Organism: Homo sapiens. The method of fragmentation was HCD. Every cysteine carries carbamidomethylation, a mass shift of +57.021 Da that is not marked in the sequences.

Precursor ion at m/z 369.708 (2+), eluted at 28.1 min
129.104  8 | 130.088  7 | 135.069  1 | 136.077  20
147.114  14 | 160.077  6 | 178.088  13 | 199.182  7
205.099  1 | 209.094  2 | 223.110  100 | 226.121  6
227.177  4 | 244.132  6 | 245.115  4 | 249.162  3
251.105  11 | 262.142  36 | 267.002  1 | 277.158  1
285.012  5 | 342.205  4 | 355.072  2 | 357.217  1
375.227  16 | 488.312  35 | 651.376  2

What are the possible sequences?
SYLLDK [fairly high, 85%] / SYLIDK [very low, 15%]
The sequence fits with Ile and with Leu.

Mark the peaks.
129.104 y_1-18, 130.088 y_1-17, 136.077 imm. Y, 147.114 y_1, 199.182 internal LL-28, 223.110 a_2, 227.177 internal LL, 244.132 y_2-18, 245.115 y_2-17, 249.162 internal YL-28, 251.105 b_2, 262.142 y_2, 277.158 internal YL, 342.205 internal LLD, 357.217 y_3-18, 375.227 y_3, 488.312 y_4, 651.376 y_5